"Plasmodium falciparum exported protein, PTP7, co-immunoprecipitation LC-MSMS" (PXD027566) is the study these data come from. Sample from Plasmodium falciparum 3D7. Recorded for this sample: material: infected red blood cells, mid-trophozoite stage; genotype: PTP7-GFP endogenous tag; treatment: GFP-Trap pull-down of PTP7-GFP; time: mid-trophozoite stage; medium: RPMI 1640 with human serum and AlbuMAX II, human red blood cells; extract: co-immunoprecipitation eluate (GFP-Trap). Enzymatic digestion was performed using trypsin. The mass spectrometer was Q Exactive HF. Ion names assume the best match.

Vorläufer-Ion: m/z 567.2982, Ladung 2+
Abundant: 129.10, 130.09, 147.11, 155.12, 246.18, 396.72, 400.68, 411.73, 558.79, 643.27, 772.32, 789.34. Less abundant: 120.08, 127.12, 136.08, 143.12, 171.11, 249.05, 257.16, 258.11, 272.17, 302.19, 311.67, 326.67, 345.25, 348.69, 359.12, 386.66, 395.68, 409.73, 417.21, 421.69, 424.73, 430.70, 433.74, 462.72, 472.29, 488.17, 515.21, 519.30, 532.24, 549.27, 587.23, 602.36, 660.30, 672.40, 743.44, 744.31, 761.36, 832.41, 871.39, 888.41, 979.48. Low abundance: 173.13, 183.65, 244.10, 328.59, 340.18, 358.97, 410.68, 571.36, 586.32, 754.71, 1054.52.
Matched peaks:
| m/z | ion |
|---|---|
| 120.08 | F immonium |
| 127.12 | a1 |
| 129.10 | y1-H2O |
| 130.09 | y1-NH3 |
| 147.11 | y1 |
| 155.12 | b1 |
| 246.18 | y2 |
| 302.19 | b2 |
| 345.25 | y3 |
| 359.12 | internal-DDQ |
| 386.66 | b6-NH3^2 |
| 488.17 | internal-DDQE |
| 515.21 | b4-NH3 |
| 532.24 | b4 |
| 558.79 | parent-NH3^2 |
| 602.36 | y5 |
| 643.27 | b5-NH3 |
| 660.30 | b5 |
| 772.32 | b6-NH3 |
| 789.34 | b6 |
| 832.41 | y7 |
| 871.39 | b7-NH3 |
| 888.41 | b7 |
| 979.48 | y8 |
Shortlist:
1. [Delta:H(2)C(2)]-KFDDQEVVK (confidence 0.90)
Mods: an acetaldehyde adduct on the N-terminus
Precursor error: +4.8 ppm
Cleavages seen: 7 of 8
Protein match: Endoplasmic reticulum chaperone BIP (PF3D7_0917900, Q8I2X4)
Residues: 101-109
Protein's organism: Plasmodium falciparum